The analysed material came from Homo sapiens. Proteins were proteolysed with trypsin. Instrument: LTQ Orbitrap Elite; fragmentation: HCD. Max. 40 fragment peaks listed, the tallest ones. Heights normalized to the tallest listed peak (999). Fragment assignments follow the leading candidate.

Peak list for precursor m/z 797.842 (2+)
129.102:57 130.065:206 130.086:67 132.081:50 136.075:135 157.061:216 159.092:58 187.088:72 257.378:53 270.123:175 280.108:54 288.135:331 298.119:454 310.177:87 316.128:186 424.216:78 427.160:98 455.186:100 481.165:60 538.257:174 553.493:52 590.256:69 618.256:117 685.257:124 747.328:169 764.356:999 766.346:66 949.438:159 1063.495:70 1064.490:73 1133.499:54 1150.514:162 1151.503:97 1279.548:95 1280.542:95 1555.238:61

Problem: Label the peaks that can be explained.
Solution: 310.177 (y2+); 424.216 (y3+); 538.257 (y4+); 764.356 (y6+); 949.438 (y8+); 1063.495 (y9+); 1150.514 (y10+); 1279.548 (y11+); 316.128 (b2+); 129.102 (y1-H2O+); 130.086 (y1-NH3+); 747.328 (y6-NH3+); 1133.499 (y10-NH3+); 298.119 (b2-H2O+); 427.160 (b3-H2O+); 685.257 (b6-H2O+); 288.135 (a2+); 455.186 (internal PENN); 136.075 (Y immonium); 159.092 (W immonium); 1064.490 (y9+ isotope); 1280.542 (y11+ isotope)

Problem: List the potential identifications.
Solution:
#1 EWESNGQPENNYK	0.99